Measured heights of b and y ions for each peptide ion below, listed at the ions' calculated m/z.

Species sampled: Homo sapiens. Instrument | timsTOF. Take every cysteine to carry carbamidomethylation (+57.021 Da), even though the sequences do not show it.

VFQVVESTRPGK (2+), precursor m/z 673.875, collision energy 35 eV
204.134, 8 [y2]
247.144, 73 [b2]
301.187, 57 [y3]
375.203, 25 [b3]
474.271, 30 [b4]
558.336, 52 [y5]
573.340, 27 [b5]
645.368, 60 [y6]
702.382, 18 [b6]
774.410, 52 [y7]
873.479, 100 [y8]
972.547, 26 [y9]
1046.563, 17 [b9]
1100.606, 29 [y10]

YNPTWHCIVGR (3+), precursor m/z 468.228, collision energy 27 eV
232.140, 9 [y2]
278.114, 14 [b2]
331.209, 26 [y3]
371.195, 16 [y6++]
444.293, 23 [y4]
464.235, 39 [y7++]
514.758, 9 [y8++]
563.285, 100 [y9++]
604.324, 45 [y5]
620.306, 19 [y10++]
741.382, 17 [y6]
927.462, 10 [y7]
1028.509, 10 [y8]

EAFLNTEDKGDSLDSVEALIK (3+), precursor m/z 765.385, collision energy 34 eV
201.087, 35 [b2]
260.197, 21 [y2]
348.155, 60 [b3]
444.318, 20 [y4]
461.239, 50 [b4]
494.290, 42 [y9++]
573.361, 31 [y5]
575.282, 22 [b5]
595.319, 29 [y11++]
610.775, 36 [b11++]
654.291, 15 [b12++]
672.429, 41 [y6]
676.330, 50 [b6]
687.877, 20 [y13++]
759.461, 80 [y7]
768.347, 63 [b14++]
805.373, 20 [b7]
809.912, 50 [y15++]
811.863, 26 [b15++]
860.436, 29 [y16++]
861.397, 25 [b16++]
874.488, 60 [y8]
917.457, 100 [y17++]
961.437, 16 [b18++]
974.000, 21 [y18++]
987.572, 24 [y9]
1017.979, 38 [b19++]
1047.534, 95 [y19++]
1074.521, 18 [b20++]
1074.604, 10 [y10]
1083.052, 33 [y20++]
1105.516, 15 [b10]
1189.631, 9 [y11]
1246.652, 13 [y12]
1307.575, 9 [b12]

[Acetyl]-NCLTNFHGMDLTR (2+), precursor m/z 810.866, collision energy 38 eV
276.167, 58 [y2]
317.091, 82 [b2]
389.251, 63 [y3]
430.175, 42 [b3]
504.278, 100 [y4]
531.223, 73 [b4]
635.318, 32 [y5]
645.266, 47 [b5]
692.340, 46 [y6]
792.334, 69 [b6]
829.398, 29 [y7]
929.393, 29 [b7]
976.467, 61 [y8]
1090.510, 18 [y9]
1191.557, 41 [y10]
1232.482, 53 [b10]
1304.642, 44 [y11]
1446.614, 20 [b12]

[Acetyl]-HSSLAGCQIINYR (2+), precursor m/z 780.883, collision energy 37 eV
354.141, 93 [b3]
452.225, 29 [y3]
467.225, 67 [b4]
538.262, 52 [b5]
565.309, 46 [y4]
678.393, 67 [y5]
755.314, 100 [b7]
806.452, 47 [y6]
883.373, 48 [b8]
966.483, 59 [y7]
1023.504, 53 [y8]
1094.541, 37 [y9]
1109.541, 52 [b10]
1207.625, 39 [y10]
1223.584, 25 [b11]
1294.657, 32 [y11]
1381.689, 46 [y12]
1386.647, 32 [b12]

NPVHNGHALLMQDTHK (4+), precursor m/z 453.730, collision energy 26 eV
147.113, 72 [y1]
284.172, 21 [y2]
311.171, 32 [b3]
378.680, 30 [b7++]
380.176, 48 [y6++]
385.219, 60 [y3]
414.199, 36 [b8++]
448.230, 45 [b4]
470.741, 34 [b9++]
493.260, 33 [y8++]
500.246, 100 [y4]
527.283, 15 [b10++]
528.779, 57 [y9++]
562.273, 14 [b5]
597.308, 24 [y10++]
619.295, 30 [b6]
625.819, 33 [y11++]
628.305, 45 [y5]
714.346, 66 [b13++]
751.370, 33 [y13++]
756.354, 18 [b7]
759.345, 42 [y6]
827.391, 12 [b8]
833.399, 31 [b15++]
872.429, 32 [y7]
940.475, 21 [b9]
985.514, 15 [y8]
1056.551, 30 [y9]

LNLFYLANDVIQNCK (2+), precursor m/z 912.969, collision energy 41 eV
228.134, 47 [b2]
341.218, 42 [b3]
421.186, 63 [y3]
488.287, 22 [b4]
549.245, 34 [y4]
651.350, 78 [b5]
662.329, 42 [y5]
761.397, 32 [y6]
764.434, 72 [b6]
835.471, 36 [b7]
876.424, 34 [y7]
949.514, 30 [b8]
990.467, 49 [y8]
1061.504, 56 [y9]
1064.541, 22 [b9]
1163.609, 20 [b10]
1174.589, 67 [y10]
1276.694, 100 [b11]
1337.652, 69 [y11]
1484.720, 27 [y12]

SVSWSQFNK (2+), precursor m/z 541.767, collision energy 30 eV
274.140, 30 [b3]
408.224, 27 [y3]
460.219, 20 [b4]
536.283, 37 [y4]
623.315, 58 [y5]
809.394, 36 [y6]
896.426, 100 [y7]

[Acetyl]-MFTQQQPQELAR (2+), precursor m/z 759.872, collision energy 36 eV
246.156, 43 [y2]
321.127, 35 [b2]
359.240, 26 [y3]
422.174, 35 [b3]
488.283, 25 [y4]
550.233, 55 [b4]
616.341, 26 [y5]
678.292, 25 [b5]
713.394, 100 [y6]
806.350, 30 [b6]
841.453, 73 [y7]
969.511, 22 [y8]
1097.570, 28 [y9]
1160.504, 29 [b9]
1198.617, 30 [y10]
1345.686, 25 [y11]

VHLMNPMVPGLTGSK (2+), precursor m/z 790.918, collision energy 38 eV
237.135, 34 [b2]
291.166, 31 [y3]
350.219, 45 [b3]
392.214, 17 [y4]
481.259, 55 [b4]
562.320, 17 [y6]
595.302, 15 [b5]
659.372, 100 [y7]
692.355, 13 [b6]
758.441, 37 [y8]
823.395, 22 [b7]
889.481, 12 [y9]
922.464, 22 [b8]
986.534, 91 [y10]
1019.516, 15 [b9]
1076.538, 12 [b10]
1100.577, 31 [y11]
1189.622, 27 [b11]
1231.617, 28 [y12]
1344.701, 11 [y13]
1347.691, 9 [b13]

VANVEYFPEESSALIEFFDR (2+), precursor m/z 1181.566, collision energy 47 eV
285.156, 60 [b3]
290.146, 100 [y2]
384.224, 74 [b4]
437.214, 40 [y3]
513.267, 40 [b5]
584.283, 92 [y4]
676.330, 72 [b6]
713.325, 62 [y5]
823.398, 58 [b7]
826.409, 31 [y6]
920.451, 70 [b8]
939.493, 43 [y7]
1010.531, 32 [y8]
1178.536, 43 [b10]
1184.595, 34 [y10]
1313.637, 28 [y11]
1539.733, 22 [y13]

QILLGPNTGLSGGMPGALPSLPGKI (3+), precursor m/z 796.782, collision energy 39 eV
317.218, 35 [y3]
355.234, 50 [b3]
356.224, 89 [y7++]
414.271, 54 [y4]
468.318, 38 [b4]
525.321, 84 [y11++]
525.340, 78 [b5]
527.355, 25 [y5]
590.842, 100 [y12++]
614.387, 41 [y6]
622.392, 38 [b6]
711.440, 89 [y7]
736.435, 41 [b7]
747.921, 74 [y16++]
824.524, 84 [y8]
894.504, 54 [b9]
895.561, 25 [y9]
932.503, 30 [y20++]
952.583, 54 [y10]
1007.588, 28 [b10]
1049.635, 62 [y11]
1094.620, 53 [b11]
1180.676, 35 [y12]
1208.663, 35 [b13]
1237.697, 61 [y13]
1294.719, 27 [y14]
1339.704, 38 [b14]
1381.751, 53 [y15]